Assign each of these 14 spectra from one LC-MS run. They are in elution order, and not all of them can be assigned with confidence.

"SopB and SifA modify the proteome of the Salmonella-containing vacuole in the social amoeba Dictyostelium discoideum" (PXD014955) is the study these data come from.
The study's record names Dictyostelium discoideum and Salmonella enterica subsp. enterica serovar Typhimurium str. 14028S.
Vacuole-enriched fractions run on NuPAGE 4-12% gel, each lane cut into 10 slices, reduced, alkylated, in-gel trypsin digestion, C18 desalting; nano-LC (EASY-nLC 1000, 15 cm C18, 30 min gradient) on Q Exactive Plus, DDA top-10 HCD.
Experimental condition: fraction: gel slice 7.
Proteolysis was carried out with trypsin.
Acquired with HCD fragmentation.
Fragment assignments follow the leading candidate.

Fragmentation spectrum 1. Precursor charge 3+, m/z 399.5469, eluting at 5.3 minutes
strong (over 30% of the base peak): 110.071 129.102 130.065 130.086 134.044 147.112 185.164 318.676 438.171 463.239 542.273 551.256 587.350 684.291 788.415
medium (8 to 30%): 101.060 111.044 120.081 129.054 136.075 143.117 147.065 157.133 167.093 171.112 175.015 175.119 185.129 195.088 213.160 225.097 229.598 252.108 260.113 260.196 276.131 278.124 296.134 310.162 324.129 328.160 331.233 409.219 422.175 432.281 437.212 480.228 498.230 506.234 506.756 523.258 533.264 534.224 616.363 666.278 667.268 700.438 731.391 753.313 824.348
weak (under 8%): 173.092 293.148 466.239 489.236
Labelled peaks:
147.11,y1 +K
260.20,y2 +L
331.23,y3 +A
432.28,y4 +T
616.36,y6 +PS
731.39,y7 +S(+27.99)
788.42,y8 +G
463.24,y9^2 +H
506.76,y10^2 +S
542.27,y11^2 +A
185.13,b2 +IA
409.22,b4 +SH
466.24,b5 +G
129.10,y1-H2O
130.09,y1-NH3
533.26,y11-H2O^2
157.13,a2
278.12,internal ASH-H2O
296.13,internal ASH
110.07,H immonium
Proposed peptide: IASHGS(+27.99)PSTALK, probability 85% / IASHGSPS(+27.99)TALK, probability 5%
Positional isomers that this scan does not fully resolve.
PTMs: formylation on S6
Precursor mass error: -0.7 ppm
From protein: Enoyl-[acyl-carrier-protein] reductase, mitochondrial (mecr, Q54YT4)
Protein's organism: Dictyostelium discoideum
Precursor neutral mass: 1195.619 Da

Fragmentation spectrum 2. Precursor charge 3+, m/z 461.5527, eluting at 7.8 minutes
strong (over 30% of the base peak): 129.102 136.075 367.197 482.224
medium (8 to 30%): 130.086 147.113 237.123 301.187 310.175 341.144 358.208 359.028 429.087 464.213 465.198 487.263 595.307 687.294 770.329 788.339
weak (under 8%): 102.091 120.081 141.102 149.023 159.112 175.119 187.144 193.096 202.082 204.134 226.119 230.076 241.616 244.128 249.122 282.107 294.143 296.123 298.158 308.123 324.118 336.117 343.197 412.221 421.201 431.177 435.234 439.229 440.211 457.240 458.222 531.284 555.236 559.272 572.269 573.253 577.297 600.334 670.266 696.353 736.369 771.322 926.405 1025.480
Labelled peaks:
147.11,y1 +K
310.18,y2 +Y
367.20,y3 +G
482.22,y4 +N(+0.98)
241.62,y4^2
595.31,y5 +L
298.16,y5^2
696.35,y6 +T
926.41,y8 +DD
1025.48,y9 +V
577.30,y10^2 +K
230.08,b2 +ND
457.24,b4 +KV
572.27,b5 +D
687.29,b6 +D
788.34,b7 +T
129.10,y1-H2O
130.09,y1-NH3
464.21,y4-H2O
465.20,y4-NH3
341.14,b3-NH3
439.23,b4-H2O
440.21,b4-NH3
555.24,b5-NH3
670.27,b6-NH3
770.33,b7-H2O
771.32,b7-NH3
202.08,a2
244.13,internal DK
336.12,internal N(+0.98)GY
343.20,internal DKV
431.18,internal VDDT
458.22,internal DKVD
136.08,Y immonium
Proposed peptide: NDKVDDTLN(+0.98)GYK, probability 98%
PTMs: deamidation on N9
Precursor mass error: +0.1 ppm
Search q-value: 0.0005
From protein: Probable cycloartenol-C-24-methyltransferase 1 (smt1, Q54I98)
Protein's organism: Dictyostelium discoideum
Precursor neutral mass: 1381.636 Da

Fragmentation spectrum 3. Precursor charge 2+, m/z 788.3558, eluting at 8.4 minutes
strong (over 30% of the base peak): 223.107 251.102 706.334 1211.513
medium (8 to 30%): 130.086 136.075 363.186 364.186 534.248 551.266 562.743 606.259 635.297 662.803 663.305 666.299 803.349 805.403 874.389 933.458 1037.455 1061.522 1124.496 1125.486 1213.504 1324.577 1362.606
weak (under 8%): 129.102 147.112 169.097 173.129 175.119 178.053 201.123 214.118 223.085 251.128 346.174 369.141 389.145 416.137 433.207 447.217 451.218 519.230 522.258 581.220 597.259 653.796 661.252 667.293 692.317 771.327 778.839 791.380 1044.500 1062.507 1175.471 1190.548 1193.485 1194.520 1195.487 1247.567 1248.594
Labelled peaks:
147.11,y1 +K
363.19,y3 +SE
551.27,y5 +ST
666.30,y6 +D
803.35,y7 +H
874.39,y8 +A
1037.46,y9 +Y
519.23,y9^2
562.74,y10^2 +S
1211.51,y11 +S
606.26,y11^2
662.80,y12^2 +I
251.10,b2 +SY
364.19,b3 +I
451.22,b4 +S
129.10,y1-H2O
130.09,y1-NH3
597.26,y11-H2O^2
653.80,y12-H2O^2
346.17,b3-H2O
433.21,b4-H2O
223.11,a2
778.84,parent-H2O^2
173.13,internal IS-CO
201.12,internal IS
136.08,Y immonium
663.31,y12^2 M+1
Proposed peptide: SYISSYAHDSTSEK isolated at M+1, probability 99%
PTMs: none
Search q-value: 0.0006
From protein: Elongation factor Ts, mitochondrial (tsfm, Q54LV3)
Protein's organism: Dictyostelium discoideum
Precursor neutral mass: 1574.697 Da (M+1 peak)

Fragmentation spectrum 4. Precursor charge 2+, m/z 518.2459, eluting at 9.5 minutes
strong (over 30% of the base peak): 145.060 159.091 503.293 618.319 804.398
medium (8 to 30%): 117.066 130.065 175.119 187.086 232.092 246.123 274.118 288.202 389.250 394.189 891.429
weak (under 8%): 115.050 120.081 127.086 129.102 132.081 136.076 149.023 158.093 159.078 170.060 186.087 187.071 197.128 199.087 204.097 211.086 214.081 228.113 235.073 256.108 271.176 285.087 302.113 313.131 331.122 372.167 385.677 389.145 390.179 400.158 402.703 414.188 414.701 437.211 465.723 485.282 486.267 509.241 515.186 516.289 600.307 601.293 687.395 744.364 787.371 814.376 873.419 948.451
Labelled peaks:
175.12,y1 +R
288.20,y2 +L
389.25,y3 +T
503.29,y4 +N
618.32,y5 +D
804.40,y6 +W
402.70,y6^2
891.43,y7 +S
948.45,y8 +G
145.06,b2 +SG
232.09,b3 +S
158.09,y1-NH3
271.18,y2-NH3
485.28,y4-H2O
486.27,y4-NH3
600.31,y5-H2O
601.29,y5-NH3
787.37,y6-NH3
394.19,y6-NH3^2
873.42,y7-H2O
437.21,y7-H2O^2
465.72,y8-H2O^2
214.08,b3-H2O
400.16,b4-H2O
515.19,b5-H2O
117.07,a2
204.10,a3
509.24,parent-H2O^2
246.12,internal SW-CO
256.11,internal SW-H2O
274.12,internal SW
302.11,internal WD
331.12,internal DNT
389.15,internal SWD
159.09,W immonium
Proposed peptide: SGSWDNTLR, probability 99%
PTMs: none
Precursor mass error: -0.8 ppm
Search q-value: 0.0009
From protein: Small ribosomal subunit protein RACK1 (gpbB, P46800)
Protein's organism: Dictyostelium discoideum
Precursor neutral mass: 1034.477 Da
Specificity: one end was not made by the enzyme

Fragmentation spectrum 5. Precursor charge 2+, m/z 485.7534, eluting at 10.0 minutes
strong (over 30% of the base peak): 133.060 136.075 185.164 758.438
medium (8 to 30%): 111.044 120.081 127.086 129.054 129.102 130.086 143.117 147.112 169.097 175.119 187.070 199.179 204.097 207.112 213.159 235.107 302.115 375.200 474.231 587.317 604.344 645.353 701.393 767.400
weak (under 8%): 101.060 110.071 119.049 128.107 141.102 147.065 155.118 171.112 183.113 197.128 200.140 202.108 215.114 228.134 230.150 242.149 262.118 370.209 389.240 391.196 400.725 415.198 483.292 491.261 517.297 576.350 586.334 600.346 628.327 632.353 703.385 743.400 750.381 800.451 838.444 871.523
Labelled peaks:
133.06,y1 +N
204.10,y2 +A
230.15,b2 +KT
491.26,b4 +FN
604.34,b5 +L
767.40,b6 +Y
838.44,b7 +A
187.07,y2-NH3
474.23,b4-NH3
586.33,b5-H2O
587.32,b5-NH3
750.38,b6-NH3
375.20,b6-H2O^2
576.35,a5
200.14,internal NL-CO
207.11,internal YA-CO
228.13,internal NL
235.11,internal YA
262.12,internal FN
391.20,internal NLY
120.08,F immonium
136.08,Y immonium
Proposed peptide: KTFNLYAN, probability 98%
PTMs: none
Precursor mass error: +0.3 ppm
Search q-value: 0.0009
From protein: Isocitrate dehydrogenase [NAD] regulatory subunit A, mitochondrial (idhA, Q55BI2)
Protein's organism: Dictyostelium discoideum
Precursor neutral mass: 969.492 Da
Specificity: one end was not made by the enzyme

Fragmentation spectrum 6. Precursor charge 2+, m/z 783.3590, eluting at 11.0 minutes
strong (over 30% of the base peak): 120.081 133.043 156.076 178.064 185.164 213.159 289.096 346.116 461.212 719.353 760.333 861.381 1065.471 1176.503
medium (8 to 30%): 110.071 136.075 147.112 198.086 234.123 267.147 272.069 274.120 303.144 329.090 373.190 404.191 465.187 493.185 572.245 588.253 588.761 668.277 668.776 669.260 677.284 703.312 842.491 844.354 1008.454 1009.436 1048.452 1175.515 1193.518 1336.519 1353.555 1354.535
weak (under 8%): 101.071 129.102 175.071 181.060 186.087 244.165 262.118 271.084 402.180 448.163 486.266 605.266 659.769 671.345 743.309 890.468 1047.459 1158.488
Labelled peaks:
156.08,y1 +H
303.14,y2 +F
404.19,y3 +T
461.21,y4 +G
703.31,y6 +NQ
760.33,y7 +G
861.38,y8 +T
1008.45,y9 +F
1065.47,y10 +G
1193.52,y11 +Q
1353.56,y12 +C(+57.02)
677.28,y12^2
213.16,b2 +VI
373.19,b3 +C(+57.02)
572.25,y5-NH3
743.31,y7-NH3
844.35,y8-NH3
1047.46,y10-H2O
1048.45,y10-NH3
1175.52,y11-H2O
1176.50,y11-NH3
588.76,y11-NH3^2
1336.52,y12-NH3
668.28,y12-H2O^2
668.78,y12-NH3^2
185.16,a2
186.09,internal QG
274.12,internal IC(+57.02)
289.10,internal C(+57.02)Q
346.12,internal C(+57.02)QG
402.18,internal IC(+57.02)Q
493.19,internal C(+57.02)QGF
101.07,Q immonium
110.07,H immonium
120.08,F immonium
133.04,C(cam) immonium
Proposed peptide: VIC(+57.02)QGFTGNQGTFH, probability 99%
PTMs: carbamidomethylation on C3
Precursor mass error: -3.7 ppm
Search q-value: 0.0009
From protein: Succinate--CoA ligase [ADP/GDP-forming] subunit alpha, mitochondrial (scsA, P36967)
Protein's organism: Dictyostelium discoideum
Precursor neutral mass: 1564.703 Da
Specificity: one end was not made by the enzyme

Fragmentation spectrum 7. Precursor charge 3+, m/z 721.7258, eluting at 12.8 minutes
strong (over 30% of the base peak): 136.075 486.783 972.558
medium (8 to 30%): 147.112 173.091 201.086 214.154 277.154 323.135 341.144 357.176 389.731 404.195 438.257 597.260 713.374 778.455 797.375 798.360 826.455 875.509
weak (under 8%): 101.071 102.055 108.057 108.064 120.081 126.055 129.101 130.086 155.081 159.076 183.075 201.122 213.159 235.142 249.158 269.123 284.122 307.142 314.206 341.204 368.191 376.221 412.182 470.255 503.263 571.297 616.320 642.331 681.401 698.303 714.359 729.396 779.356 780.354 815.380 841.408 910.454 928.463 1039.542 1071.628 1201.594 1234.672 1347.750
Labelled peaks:
147.11,y1 +K
681.40,y7
341.20,y7^2
778.46,y8 +P
389.73,y8^2
875.51,y9 +P
438.26,y9^2
972.56,y10 +P
486.78,y10^2
1071.63,y11 +V
201.09,b2 +EA
815.38,b9
928.46,b10 +I
129.10,y1-H2O
130.09,y1-NH3
314.21,y3-NH3
183.08,b2-H2O
284.12,b3-H2O
341.14,b4-H2O
412.18,b5-H2O
597.26,b7-H2O
698.30,b8-H2O
797.38,b9-H2O
798.36,b9-NH3
910.45,b10-H2O
102.06,a1
173.09,a2
159.08,internal TG
201.12,internal TV
213.16,internal VI
249.16,internal IY-CO
277.15,internal IY
376.22,internal VIY
571.30,internal PPPHAA
136.08,Y immonium
Proposed peptide: EATGANATVIYVPPPHAAAAIK isolated at M+1, probability 90%
PTMs: none
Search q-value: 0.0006
From protein: Succinate--CoA ligase [ADP/GDP-forming] subunit alpha, mitochondrial (scsA, P36967)
Protein's organism: Dictyostelium discoideum
Precursor neutral mass: 2162.156 Da (M+1 peak)

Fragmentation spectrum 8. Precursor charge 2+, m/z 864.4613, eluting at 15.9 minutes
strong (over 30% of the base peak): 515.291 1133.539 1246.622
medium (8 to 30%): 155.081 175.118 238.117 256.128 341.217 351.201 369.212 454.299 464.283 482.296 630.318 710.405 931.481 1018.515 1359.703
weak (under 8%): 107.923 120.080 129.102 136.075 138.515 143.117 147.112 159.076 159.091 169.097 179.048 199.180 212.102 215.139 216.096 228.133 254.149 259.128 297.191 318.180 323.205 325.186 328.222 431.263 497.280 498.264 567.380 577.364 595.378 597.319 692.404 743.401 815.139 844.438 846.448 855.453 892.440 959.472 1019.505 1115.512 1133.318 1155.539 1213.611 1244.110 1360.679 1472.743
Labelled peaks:
175.12,y1 +R
515.29,y5
630.32,y6 +D
743.40,y7 +I
931.48,y9 +ST
1018.52,y10 +S
1133.54,y11 +D
1246.62,y12 +L
1359.70,y13 +L
155.08,b2 +PG
256.13,b3 +T
369.21,b4 +L
482.30,b5 +L
595.38,b6 +L
710.41,b7 +D
497.28,y5-H2O
498.26,y5-NH3
238.12,b3-H2O
351.20,b4-H2O
464.28,b5-H2O
577.36,b6-H2O
228.13,a3
341.22,a4
454.30,a5
567.38,a6
855.45,parent-H2O^2
159.08,internal GT
169.10,internal PA
215.14,internal TL
328.22,internal TLL
Proposed peptide: PGTLLLDSSTIDPATAR, probability 99%
PTMs: none
Precursor mass error: -1.2 ppm
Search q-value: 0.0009
Precursor neutral mass: 1726.908 Da

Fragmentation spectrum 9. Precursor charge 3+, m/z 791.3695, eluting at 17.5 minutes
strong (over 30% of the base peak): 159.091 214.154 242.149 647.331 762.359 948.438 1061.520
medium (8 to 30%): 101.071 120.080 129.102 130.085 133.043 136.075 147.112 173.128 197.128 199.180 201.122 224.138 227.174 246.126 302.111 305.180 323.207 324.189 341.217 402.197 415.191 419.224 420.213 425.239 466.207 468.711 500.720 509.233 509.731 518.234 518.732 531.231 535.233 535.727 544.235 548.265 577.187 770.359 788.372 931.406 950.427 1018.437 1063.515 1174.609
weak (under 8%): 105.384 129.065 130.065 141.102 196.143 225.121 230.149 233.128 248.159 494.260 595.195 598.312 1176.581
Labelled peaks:
147.11,y1 +K
248.16,y2 +T
305.18,y3 +G
419.22,y4 +N
548.27,y5 +E
647.33,y6 +V
762.36,y7 +D
948.44,y8 +W
1061.52,y9 +L
1174.61,y10 +I
242.15,b2 +QI
341.22,b3 +V
788.37,b8
129.10,y1-H2O
130.09,y1-NH3
230.15,y2-H2O
402.20,y4-NH3
931.41,y8-NH3
466.21,y8-NH3^2
224.14,b2-H2O
225.12,b2-NH3
323.21,b3-H2O
324.19,b3-NH3
425.24,b4-NH3
598.31,b6-H2O
770.36,b8-H2O
1018.44,b10-H2O
101.07,a1
214.15,a2
173.13,internal VT-CO
199.18,internal IL-CO
201.12,internal VT
227.17,internal IL
302.11,internal WD
133.04,C(cam) immonium
159.09,W immonium
Proposed peptide: QIVTSSGDM(+15.99)TC(+57.02)ILWDVENGTK isolated at M+2, probability 99%
PTMs: oxidation on M9 and carbamidomethylation on C11
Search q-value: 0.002
From protein: Guanine nucleotide-binding protein subunit beta (gpbA, P36408)
Protein's organism: Dictyostelium discoideum
Precursor neutral mass: 2371.087 Da (M+2 peak)

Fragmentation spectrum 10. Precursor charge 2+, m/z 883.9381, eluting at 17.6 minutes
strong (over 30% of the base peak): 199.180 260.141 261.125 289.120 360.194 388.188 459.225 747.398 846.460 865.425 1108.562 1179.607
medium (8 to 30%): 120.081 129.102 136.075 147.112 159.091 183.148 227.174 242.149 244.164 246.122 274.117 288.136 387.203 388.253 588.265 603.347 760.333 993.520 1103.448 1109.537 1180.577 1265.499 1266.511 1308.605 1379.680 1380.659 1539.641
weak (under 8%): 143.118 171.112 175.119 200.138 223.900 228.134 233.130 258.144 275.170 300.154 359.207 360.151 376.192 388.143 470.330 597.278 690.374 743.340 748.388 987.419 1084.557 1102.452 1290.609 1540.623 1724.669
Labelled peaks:
147.11,y1 +K
275.17,y2 +Q
388.25,y3 +L
603.35,y5 +SQ
690.37,y6 +S
747.40,y7 +G
846.46,y8 +V
993.52,y9 +F
1108.56,y10 +D
1179.61,y11 +A
1379.68,y13 +AE
289.12,b2 +(+27.99)-M(+15.99)I
388.19,b3 +V
459.23,b4 +A
588.27,b5 +E
129.10,y1-H2O
258.14,y2-NH3
1290.61,y12-H2O
261.13,a2
360.19,a3
143.12,internal VA-CO
171.11,internal VA
242.15,internal QL
300.15,internal VAE
360.15,internal GSSQ
120.08,F immonium
Proposed peptide: (+27.99)-M(+15.99)IVAEADFVGSSQLQK, probability 85% / other, probability 15%
PTMs: formylation on the N-terminus and oxidation on M1
Precursor mass error: +3.4 ppm
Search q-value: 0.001
From protein: Large ribosomal subunit protein uL10 (rplp0, P22685)
Protein's organism: Dictyostelium discoideum
Precursor neutral mass: 1765.862 Da

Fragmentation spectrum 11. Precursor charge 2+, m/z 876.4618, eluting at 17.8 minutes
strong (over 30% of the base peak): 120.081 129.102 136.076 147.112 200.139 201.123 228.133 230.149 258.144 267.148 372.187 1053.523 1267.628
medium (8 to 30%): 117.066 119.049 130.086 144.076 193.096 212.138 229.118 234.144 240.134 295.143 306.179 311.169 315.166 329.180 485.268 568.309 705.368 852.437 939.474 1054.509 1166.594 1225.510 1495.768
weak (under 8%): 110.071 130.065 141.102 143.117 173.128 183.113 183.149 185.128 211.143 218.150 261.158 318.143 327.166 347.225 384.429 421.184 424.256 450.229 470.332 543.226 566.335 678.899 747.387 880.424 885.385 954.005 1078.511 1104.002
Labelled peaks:
147.11,y1 +K
234.14,y2 +S
347.23,y3 +L
705.37,y7
852.44,y8 +F
939.47,y9 +S
1053.52,y10 +N
1166.59,y11 +I
1267.63,y12 +T
258.14,b2 +(+57.02)-SI
372.19,b3 +N
485.27,b4 +I
129.10,y1-H2O
130.09,y1-NH3
240.13,b2-H2O
568.31,b5-H2O
117.07,a1
230.15,a2
173.13,internal LS-CO
183.11,internal LS-H2O
200.14,internal IN-CO
201.12,internal LS
228.13,internal IN
311.17,internal NIT-H2O
315.17,internal INS
329.18,internal NIT
120.08,F immonium
Proposed peptide: (+57.02)-SINITINSFGATELSK, probability 70% / other, probability 30%
Precursor neutral mass: 1750.909 Da

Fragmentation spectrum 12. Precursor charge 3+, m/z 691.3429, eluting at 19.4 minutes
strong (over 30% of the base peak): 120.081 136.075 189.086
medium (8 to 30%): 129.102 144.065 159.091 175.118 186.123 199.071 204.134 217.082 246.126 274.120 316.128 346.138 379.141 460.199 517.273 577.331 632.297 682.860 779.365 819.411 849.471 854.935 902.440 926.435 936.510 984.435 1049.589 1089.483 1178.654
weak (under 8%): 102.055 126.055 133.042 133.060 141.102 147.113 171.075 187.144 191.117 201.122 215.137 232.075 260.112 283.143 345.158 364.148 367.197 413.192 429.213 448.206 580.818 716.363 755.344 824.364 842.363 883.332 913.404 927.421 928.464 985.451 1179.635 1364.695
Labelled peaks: no ion series assigned
Proposed peptide: unassigned
Precursor neutral mass: 2071.007 Da

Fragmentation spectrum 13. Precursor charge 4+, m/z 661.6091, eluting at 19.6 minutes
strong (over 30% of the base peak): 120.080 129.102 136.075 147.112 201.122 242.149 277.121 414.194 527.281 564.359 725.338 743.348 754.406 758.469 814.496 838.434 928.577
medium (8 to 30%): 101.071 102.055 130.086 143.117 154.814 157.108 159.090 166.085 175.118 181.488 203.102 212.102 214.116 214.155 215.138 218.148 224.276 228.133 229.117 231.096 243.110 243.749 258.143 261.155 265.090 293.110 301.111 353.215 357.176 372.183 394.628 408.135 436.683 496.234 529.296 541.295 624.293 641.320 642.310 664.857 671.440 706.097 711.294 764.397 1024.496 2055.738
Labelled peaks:
147.11,y1 +K
218.15,y2 +A
671.44,y6
758.47,y7 +S
928.58,y9 +GL
242.15,b2 +LQ
641.32,b6
754.41,b7 +I
129.10,y1-H2O
130.09,y1-NH3
201.12,y2-NH3
624.29,b6-NH3
214.16,a2
258.14,internal GLS
301.11,internal QGD
101.07,Q immonium
Proposed peptide: LQQGDVIIQNASNSM(+15.99)VGLSVIQLAK isolated at M+1, probability 85% / other, probability 15%
PTMs: oxidation on M15
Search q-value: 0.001
From protein: Enoyl-[acyl-carrier-protein] reductase, mitochondrial (mecr, Q54YT4)
Protein's organism: Dictyostelium discoideum
Precursor neutral mass: 2642.407 Da (M+1 peak)

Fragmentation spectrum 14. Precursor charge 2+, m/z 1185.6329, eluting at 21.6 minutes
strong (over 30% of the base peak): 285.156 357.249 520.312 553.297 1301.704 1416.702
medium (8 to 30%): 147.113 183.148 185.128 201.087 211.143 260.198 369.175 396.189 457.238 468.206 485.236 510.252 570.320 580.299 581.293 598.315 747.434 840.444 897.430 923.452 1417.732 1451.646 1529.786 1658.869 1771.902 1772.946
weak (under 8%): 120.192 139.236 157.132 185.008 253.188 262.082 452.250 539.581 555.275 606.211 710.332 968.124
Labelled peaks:
147.11,y1 +K
260.20,y2 +I
357.25,y3 +P
520.31,y4 +Y
747.43,y6 +NI
1301.70,y11
1658.87,y14 +ELD
185.13,b2 +LA
485.24,b5 +ENG
598.32,b6 +I
840.44,b8 +LE
468.21,b5-NH3
580.30,b6-H2O
581.29,b6-NH3
157.13,a2
457.24,a5
570.32,a6
183.15,internal PI-CO
201.09,internal AE
211.14,internal PI
285.16,internal NGI
555.28,internal PTQVE
Proposed peptide: LAENGILELDPTQVENIYPIK isolated at M+1, probability 99%
PTMs: none
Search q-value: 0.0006
From protein: Elongation factor Ts, mitochondrial (tsfm, Q54LV3)
Protein's organism: Dictyostelium discoideum
Precursor neutral mass: 2369.251 Da (M+1 peak)